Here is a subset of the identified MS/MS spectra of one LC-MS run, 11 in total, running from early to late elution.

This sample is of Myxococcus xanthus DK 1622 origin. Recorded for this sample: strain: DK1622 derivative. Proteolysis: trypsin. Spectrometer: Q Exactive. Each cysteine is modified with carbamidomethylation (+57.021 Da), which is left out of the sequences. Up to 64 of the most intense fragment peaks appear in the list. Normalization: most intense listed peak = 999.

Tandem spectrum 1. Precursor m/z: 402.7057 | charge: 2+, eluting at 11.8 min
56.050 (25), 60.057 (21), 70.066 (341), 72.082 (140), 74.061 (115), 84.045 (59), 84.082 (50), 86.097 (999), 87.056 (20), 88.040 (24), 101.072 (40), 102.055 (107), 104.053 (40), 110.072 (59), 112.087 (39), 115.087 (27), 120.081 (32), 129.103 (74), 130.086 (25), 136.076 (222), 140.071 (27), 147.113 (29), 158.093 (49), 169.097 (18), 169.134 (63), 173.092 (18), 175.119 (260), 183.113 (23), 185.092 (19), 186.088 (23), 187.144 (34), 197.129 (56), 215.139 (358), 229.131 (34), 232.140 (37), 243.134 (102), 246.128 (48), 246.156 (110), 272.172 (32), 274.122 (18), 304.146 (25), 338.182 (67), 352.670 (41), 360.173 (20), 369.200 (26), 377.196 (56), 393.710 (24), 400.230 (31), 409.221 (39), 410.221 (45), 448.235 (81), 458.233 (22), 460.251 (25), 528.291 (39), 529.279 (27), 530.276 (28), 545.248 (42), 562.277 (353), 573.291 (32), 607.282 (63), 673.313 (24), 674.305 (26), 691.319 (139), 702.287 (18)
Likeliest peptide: LENAMAR
Conf.: confident, 99%
Modifications: none; Matched intensity: 57%; Bonds covered: 6 of 6; Taxon: Myxococcus xanthus; Residues whose order the peaks leave open: none
Marked peaks:
84.045 → Imm-E-H2O
86.097 → Imm-L/I
87.056 → Imm-N
102.055 → Imm-E
104.053 → Imm-M
112.087 → Imm-R-NH3
158.093 → y1-NH3
175.119 → y1
186.088 → internal NA
215.139 → a2
229.131 → y2-NH3
243.134 → b2
246.156 → y2
274.122 → internal AMA
360.173 → y3-NH3
377.196 → y3
448.235 → y4
545.248 → y5-NH3
562.277 → y5
673.313 → y6-H2O
691.319 → y6

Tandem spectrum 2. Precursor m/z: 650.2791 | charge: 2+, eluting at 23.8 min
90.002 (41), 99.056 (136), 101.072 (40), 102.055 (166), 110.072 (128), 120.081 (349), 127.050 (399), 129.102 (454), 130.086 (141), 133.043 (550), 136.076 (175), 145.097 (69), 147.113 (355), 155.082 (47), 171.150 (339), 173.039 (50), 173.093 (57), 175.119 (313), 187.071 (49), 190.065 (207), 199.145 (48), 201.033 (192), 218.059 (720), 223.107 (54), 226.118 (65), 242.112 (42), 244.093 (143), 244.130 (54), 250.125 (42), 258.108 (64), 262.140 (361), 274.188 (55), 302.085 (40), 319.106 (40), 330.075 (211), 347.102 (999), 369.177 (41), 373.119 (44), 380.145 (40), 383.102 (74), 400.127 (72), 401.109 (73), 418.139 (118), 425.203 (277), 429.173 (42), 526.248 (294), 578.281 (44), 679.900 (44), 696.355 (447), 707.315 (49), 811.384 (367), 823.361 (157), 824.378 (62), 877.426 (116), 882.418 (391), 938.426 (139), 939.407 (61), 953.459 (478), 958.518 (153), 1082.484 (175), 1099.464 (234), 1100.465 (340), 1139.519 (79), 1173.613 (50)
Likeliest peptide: CGEAADGLTYDK
Conf.: confident, 99%
Modifications: only the fixed ones; Matched intensity: 60%; Bonds covered: 10 of 11; Taxon: Myxococcus xanthus; Residues whose order the peaks leave open: G7-L8
Marked peaks:
102.055 → Imm-E
129.102 → y1-H2O
130.086 → y1-NH3
133.043 → a1
136.076 → Imm-Y
147.113 → y1
187.071 → internal GE
190.065 → a2
218.059 → b2
244.093 → internal ADG
244.130 → y2-H2O
258.108 → internal GEA
262.140 → y2
319.106 → a3
347.102 → b3
380.145 → internal TYD
400.127 → b4-H2O
418.139 → b4
425.203 → y3
526.248 → y4
696.355 → y6
811.384 → y7
882.418 → y8
953.459 → y9
1139.519 → y11

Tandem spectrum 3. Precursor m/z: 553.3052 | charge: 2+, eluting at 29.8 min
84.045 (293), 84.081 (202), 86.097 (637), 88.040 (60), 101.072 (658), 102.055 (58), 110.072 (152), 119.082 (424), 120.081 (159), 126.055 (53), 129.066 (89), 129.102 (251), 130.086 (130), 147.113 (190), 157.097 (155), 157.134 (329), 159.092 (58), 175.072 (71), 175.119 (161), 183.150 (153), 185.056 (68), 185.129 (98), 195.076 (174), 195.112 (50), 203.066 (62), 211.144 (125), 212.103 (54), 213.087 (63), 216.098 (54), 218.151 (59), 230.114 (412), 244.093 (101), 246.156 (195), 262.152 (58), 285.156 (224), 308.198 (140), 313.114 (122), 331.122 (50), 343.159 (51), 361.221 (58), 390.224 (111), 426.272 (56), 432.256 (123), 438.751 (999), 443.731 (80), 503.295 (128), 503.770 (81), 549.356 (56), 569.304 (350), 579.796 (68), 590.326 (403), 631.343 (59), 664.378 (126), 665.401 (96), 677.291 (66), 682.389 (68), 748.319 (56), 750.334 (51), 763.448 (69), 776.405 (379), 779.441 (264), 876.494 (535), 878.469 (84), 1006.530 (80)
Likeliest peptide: VGADVDFVRK
Conf.: probable, 90%
Modifications: none; Matched intensity: 16%; Bonds covered: 7 of 9; Taxon: Myxococcus xanthus; Residues whose order the peaks leave open: F7-R9
Marked peaks:
84.081 → Imm-K-NH3
88.040 → Imm-D
120.081 → Imm-F
129.102 → a2
130.086 → y1-NH3
147.113 → y1
157.097 → b2
343.159 → b4
503.770 → y9^2
549.356 → y4
664.378 → y5
763.448 → y6
878.469 → y7
1006.530 → y9
Apparently also in the isolation window: TQPPLPPEAR, charge 2, m/z 553.30; its peaks: y1 175.119, b2 230.114, y2 246.156, y5 569.304, y6 682.389, y7 779.441, y8 876.494

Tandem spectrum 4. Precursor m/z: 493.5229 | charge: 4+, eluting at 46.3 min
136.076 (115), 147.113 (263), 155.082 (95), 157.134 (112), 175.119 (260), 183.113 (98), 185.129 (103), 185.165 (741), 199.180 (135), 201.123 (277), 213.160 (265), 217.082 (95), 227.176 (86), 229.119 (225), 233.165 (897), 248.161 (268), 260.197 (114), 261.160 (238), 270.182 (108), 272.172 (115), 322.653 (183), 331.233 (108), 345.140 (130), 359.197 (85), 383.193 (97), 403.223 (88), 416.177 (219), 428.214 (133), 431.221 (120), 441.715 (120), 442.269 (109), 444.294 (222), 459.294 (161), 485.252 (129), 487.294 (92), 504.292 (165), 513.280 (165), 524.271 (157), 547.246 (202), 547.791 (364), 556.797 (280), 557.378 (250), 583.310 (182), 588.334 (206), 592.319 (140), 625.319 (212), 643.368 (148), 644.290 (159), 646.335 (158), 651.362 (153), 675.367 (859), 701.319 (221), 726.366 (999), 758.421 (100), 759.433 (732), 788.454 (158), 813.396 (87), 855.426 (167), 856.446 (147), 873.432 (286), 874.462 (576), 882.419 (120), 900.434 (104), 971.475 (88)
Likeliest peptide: IVGVHHPGLDSALSEQALK
Conf.: confident, 99%
Modifications: none; Matched intensity: 35%; Bonds covered: 12 of 18; Taxon: Myxococcus xanthus; Residues whose order the peaks leave open: I1-V2, V4-H6, P7-D10
Marked peaks:
147.113 → y1
185.165 → a2
213.160 → b2
260.197 → y2
270.182 → b3
331.233 → y3
345.140 → internal SEQ
383.193 → internal PGLD
416.177 → internal SEQA
442.269 → y4-NH3
459.294 → y4
513.280 → b10^2
547.791 → b11-H2O^2
556.797 → b11^2
583.310 → b12-H2O^2
588.334 → y5
592.319 → b12^2
643.368 → b6
675.367 → y6
788.454 → y7
856.446 → b17^2
Apparently also in the isolation window: LFTTFETK, charge 2, m/z 493.76; its peaks: y2 248.161, b2 261.160, y4 524.271, y5 625.319, y6 726.366, y7 873.432

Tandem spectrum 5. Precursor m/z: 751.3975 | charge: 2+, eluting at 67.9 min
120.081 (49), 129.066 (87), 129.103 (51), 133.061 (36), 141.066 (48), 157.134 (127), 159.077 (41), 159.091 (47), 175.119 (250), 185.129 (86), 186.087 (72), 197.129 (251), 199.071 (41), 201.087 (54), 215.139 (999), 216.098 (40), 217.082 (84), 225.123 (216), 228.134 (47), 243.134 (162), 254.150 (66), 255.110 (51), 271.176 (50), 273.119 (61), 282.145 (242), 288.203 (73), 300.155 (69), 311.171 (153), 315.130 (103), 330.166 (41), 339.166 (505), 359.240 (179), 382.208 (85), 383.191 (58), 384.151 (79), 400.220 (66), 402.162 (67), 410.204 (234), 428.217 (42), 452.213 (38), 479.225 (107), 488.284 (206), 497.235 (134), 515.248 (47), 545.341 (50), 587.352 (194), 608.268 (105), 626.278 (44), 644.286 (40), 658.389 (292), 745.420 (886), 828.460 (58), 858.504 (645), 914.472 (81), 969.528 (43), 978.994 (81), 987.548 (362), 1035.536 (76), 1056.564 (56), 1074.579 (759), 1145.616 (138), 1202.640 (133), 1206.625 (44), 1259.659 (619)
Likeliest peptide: EIGGASELSAVEALR
Conf.: confident, 99%
Modifications: none; Matched intensity: 83%; Bonds covered: 13 of 14; Taxon: Myxococcus xanthus; Residues whose order the peaks leave open: E1-I2
Marked peaks:
129.066 → internal GA
141.066 → internal AS-H2O
157.134 → internal AL-CO
159.077 → internal AS
175.119 → y1
185.129 → internal AL
186.087 → internal GGA
199.071 → internal SE-H2O
201.087 → internal EA
215.139 → a2
216.098 → internal GAS
217.082 → internal SE
225.123 → b2-H2O
228.134 → internal IGG
243.134 → b2
271.176 → y2-NH3
273.119 → internal GGAS
282.145 → b3-H2O
288.203 → y2
300.155 → b3
330.166 → internal SEL
339.166 → b4-H2O
359.240 → y3
400.220 → a5
410.204 → b5-H2O
428.217 → b5
488.284 → y4
497.235 → b6-H2O
515.248 → b6
587.352 → y5
626.278 → b7-H2O
644.286 → b7
658.389 → y6
745.420 → y7
858.504 → y8
969.528 → y9-H2O
987.548 → y9
1056.564 → y10-H2O
1074.579 → y10
1145.616 → y11
1202.640 → y12
1259.659 → y13

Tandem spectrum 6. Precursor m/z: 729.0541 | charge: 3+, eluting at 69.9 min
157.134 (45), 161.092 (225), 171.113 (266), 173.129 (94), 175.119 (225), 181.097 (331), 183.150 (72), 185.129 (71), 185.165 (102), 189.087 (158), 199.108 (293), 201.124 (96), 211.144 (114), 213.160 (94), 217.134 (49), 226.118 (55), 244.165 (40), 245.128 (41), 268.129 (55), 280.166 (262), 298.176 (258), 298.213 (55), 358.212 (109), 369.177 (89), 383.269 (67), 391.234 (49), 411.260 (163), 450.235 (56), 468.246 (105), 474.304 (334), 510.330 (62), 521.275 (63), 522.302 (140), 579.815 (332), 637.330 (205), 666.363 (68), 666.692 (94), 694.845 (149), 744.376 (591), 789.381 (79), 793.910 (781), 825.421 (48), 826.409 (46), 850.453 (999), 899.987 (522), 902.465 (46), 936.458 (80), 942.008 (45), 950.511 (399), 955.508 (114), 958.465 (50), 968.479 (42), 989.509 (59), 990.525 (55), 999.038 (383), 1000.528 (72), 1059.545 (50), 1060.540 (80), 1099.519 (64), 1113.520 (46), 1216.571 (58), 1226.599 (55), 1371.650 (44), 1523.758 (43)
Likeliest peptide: TSPTVLVVDDDRANLDSVIR
Conf.: confident, 99%
Modifications: none; Matched intensity: 80%; Bonds covered: 12 of 19; Taxon: Myxococcus xanthus; Residues whose order the peaks leave open: T1-S2, R12-D16, S17-I19
Marked peaks:
161.092 → a2
171.113 → internal PT-CO
173.129 → internal TV-CO
175.119 → y1
181.097 → internal PT-H2O
185.165 → internal VL-CO
189.087 → b2
199.108 → internal PT
201.124 → internal TV
213.160 → internal VL
268.129 → b3-H2O
280.166 → internal PTV-H2O
298.176 → internal PTV
369.177 → b4-H2O
411.260 → internal PTVL
468.246 → b5-H2O
474.304 → y4
510.330 → internal PTVLV
522.302 → y9^2
579.815 → y10^2
637.330 → y11^2
666.363 → y18^3
666.692 → y18^3 iso1
694.845 → y12^2
744.376 → y13^2
793.910 → y14^2
850.453 → y15^2
899.987 → y16^2
950.511 → y17^2
990.525 → y18-NH3^2
999.038 → y18^2
1371.650 → y12-NH3

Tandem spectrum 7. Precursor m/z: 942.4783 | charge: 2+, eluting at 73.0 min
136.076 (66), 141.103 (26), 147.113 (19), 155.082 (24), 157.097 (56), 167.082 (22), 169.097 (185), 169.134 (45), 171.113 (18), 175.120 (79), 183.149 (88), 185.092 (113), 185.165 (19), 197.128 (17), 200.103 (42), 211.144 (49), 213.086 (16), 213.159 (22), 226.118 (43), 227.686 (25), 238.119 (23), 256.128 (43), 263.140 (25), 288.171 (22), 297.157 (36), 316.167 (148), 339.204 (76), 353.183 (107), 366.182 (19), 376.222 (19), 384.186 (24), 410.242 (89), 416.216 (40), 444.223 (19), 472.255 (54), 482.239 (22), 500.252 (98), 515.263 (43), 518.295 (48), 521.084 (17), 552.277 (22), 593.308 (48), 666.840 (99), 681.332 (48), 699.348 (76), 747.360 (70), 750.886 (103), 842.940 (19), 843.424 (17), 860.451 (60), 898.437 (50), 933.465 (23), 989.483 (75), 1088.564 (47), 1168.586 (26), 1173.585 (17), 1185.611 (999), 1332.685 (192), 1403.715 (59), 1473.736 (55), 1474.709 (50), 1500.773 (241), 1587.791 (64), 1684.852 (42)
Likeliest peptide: GAAPSPAFPVEINDETLR
Conf.: confident, 99%
Modifications: none; Matched intensity: 78%; Bonds covered: 12 of 17; Taxon: Myxococcus xanthus; Residues whose order the peaks leave open: G1-A3, N13-D14, E15-L17
Marked peaks:
141.103 → internal AP-CO
157.097 → internal PS-CO
167.082 → internal PS-H2O
169.097 → internal AP
169.134 → internal PV-CO
175.120 → y1
185.092 → internal PS
197.128 → internal PV
200.103 → b3
238.119 → internal APS-H2O
256.128 → internal APS
297.157 → b4
316.167 → internal PAF
353.183 → internal APSP
366.182 → b5-H2O
384.186 → b5
500.252 → internal PSPAF
518.295 → y4
552.277 → b7
593.308 → y10^2
666.840 → y11^2
681.332 → b8-H2O
699.348 → b8
747.360 → y6
750.886 → y13^2
842.940 → y15^2
843.424 → y7-NH3
860.451 → y7
933.465 → precursor-H2O^2
989.483 → y8
1088.564 → y9
1168.586 → y10-NH3
1185.611 → y10
1332.685 → y11
1403.715 → y12
1500.773 → y13
1587.791 → y14
1684.852 → y15

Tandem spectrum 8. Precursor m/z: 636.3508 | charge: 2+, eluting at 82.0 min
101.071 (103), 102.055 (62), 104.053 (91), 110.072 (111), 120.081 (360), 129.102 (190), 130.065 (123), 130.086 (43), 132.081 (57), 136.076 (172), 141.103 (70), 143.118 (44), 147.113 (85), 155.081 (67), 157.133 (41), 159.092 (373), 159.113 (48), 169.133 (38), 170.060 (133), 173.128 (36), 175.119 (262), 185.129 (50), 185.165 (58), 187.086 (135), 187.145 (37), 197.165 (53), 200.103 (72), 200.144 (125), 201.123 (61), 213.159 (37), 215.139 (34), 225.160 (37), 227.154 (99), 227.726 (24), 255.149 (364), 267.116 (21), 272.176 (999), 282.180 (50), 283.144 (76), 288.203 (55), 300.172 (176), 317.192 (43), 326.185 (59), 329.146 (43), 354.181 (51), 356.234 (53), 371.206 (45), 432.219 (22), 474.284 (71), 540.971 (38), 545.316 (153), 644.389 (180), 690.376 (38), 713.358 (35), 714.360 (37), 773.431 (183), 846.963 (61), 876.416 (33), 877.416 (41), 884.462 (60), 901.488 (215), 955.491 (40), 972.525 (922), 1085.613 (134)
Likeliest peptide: WIAQEVAWLR
Conf.: confident, 99%
Modifications: none; Matched intensity: 56%; Bonds covered: 9 of 9; Taxon: Myxococcus xanthus; Residues whose order the peaks leave open: none
Marked peaks:
101.071 → Imm-Q
102.055 → Imm-E
157.133 → internal IA-CO
159.092 → Imm-W
175.119 → y1
185.129 → internal IA
200.103 → internal AQ
272.176 → a2
288.203 → y2
300.172 → b2
329.146 → internal AQE
371.206 → b3
474.284 → y3
545.316 → y4
644.389 → y5
773.431 → y6
884.462 → y7-NH3
901.488 → y7
955.491 → y8-NH3
972.525 → y8
1085.613 → y9

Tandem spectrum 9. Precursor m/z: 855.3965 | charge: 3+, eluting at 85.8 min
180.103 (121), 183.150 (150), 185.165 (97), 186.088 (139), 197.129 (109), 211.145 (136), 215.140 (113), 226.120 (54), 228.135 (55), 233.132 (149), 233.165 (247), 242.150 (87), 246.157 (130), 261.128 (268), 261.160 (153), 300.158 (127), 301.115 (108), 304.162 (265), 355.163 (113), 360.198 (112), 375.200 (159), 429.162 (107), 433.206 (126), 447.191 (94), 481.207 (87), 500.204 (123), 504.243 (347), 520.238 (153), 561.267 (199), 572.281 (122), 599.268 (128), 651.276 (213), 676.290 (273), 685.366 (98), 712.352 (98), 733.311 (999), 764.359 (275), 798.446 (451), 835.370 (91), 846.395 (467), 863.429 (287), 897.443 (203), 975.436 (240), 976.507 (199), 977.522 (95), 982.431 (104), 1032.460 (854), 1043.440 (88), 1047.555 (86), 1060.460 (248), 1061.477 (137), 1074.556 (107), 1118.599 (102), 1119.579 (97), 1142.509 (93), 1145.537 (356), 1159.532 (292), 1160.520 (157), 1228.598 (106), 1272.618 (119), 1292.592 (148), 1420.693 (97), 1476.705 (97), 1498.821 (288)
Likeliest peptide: LFNADPDTDAVIM[+15.9949]IGEIGGDAEER
Conf.: confident, 99%
Modifications: oxidation on M13; Matched intensity: 58%; Bonds covered: 15 of 23; Taxon: Myxococcus xanthus; Residues whose order the peaks leave open: L1-F2, A4-D5, P6-A10, G19-D20, E23-R24
Marked peaks:
186.088 → internal NA
228.135 → internal IGG
233.132 → internal IM[+15.9949]-CO
233.165 → a2
261.128 → internal IM[+15.9949]
261.160 → b2
300.158 → internal IGE
301.115 → internal NAD
304.162 → y2
360.198 → internal VIM[+15.9949]
375.200 → b3
429.162 → internal DPDT
433.206 → y3
447.191 → internal M[+15.9949]IGE
504.243 → y4
561.267 → b5
599.268 → internal PDTDAV
676.290 → y6
733.311 → y7
846.395 → y8
975.436 → y9
1032.460 → y10
1043.440 → b10-NH3
1060.460 → b10
1142.509 → b11-NH3
1145.537 → y11
1159.532 → b11
1272.618 → b12
1292.592 → y12

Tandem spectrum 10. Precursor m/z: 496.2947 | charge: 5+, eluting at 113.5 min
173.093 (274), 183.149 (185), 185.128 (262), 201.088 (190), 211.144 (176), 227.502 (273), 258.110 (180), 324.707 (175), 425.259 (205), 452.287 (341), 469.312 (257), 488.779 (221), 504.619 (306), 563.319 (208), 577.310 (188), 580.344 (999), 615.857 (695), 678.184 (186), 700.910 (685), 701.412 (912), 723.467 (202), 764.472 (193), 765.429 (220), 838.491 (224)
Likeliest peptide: ALPLLQQLAEGLAAIHDKGIIHR
Conf.: probable, 90%
Modifications: none; Matched intensity: 77%; Bonds covered: 9 of 22; Residues whose order the peaks leave open: A1-L2, P3-Q7, L8-A9, G11-L12, A14-H16, K18-I20, I21-R23
Marked peaks:
173.093 → internal AE-CO
183.149 → internal LP-CO
185.128 → b2
201.088 → internal AE
211.144 → internal LP
258.110 → internal AEG
425.259 → y3
452.287 → internal PLLQ
580.344 → y10^2
615.857 → y11^2
700.910 → y13^2
701.412 → y13^2 iso1
723.467 → y6
764.472 → b7
765.429 → y14^2
838.491 → y7

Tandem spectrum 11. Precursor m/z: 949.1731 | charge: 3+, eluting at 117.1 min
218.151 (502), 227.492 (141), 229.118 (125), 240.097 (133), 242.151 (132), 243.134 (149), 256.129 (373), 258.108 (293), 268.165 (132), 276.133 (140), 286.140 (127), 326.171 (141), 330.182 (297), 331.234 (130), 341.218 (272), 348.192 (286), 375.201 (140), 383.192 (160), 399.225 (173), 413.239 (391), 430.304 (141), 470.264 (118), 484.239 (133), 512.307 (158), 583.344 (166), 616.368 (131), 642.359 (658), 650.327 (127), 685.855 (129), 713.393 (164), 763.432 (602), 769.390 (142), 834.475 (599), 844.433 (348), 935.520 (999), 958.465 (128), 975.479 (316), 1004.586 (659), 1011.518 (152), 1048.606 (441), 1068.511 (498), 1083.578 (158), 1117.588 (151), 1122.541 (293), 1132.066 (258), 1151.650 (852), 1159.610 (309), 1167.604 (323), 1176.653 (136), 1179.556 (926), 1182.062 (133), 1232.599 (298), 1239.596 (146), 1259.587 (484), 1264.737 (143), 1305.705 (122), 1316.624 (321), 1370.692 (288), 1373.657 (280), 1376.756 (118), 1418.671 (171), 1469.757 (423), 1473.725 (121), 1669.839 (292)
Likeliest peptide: ALLDVASEAGRTDAVAEQLTAFADVIAK
Conf.: confident, 99%
Modifications: none; Matched intensity: 42%; Bonds covered: 17 of 27; Taxon: Myxococcus xanthus; Residues whose order the peaks leave open: A1-D4, S7-R11, T12-D13, A23-D24, A27-K28
Marked peaks:
218.151 → y2
240.097 → internal EAG-H2O
242.151 → internal AVA
258.108 → internal EAG
286.140 → internal DVA
331.234 → y3
399.225 → internal LDVA
413.239 → b4
430.304 → y4
512.307 → b5
583.344 → b6
616.368 → y6
650.327 → b13^2
685.855 → b14^2
763.432 → y7
834.475 → y8
935.520 → y9
1048.606 → y10
1083.578 → b11
1132.066 → y22^2
1167.604 → y23^2
1176.653 → y11
1305.705 → y12
1370.692 → b14
1376.756 → y13
1469.757 → b15
1669.839 → b17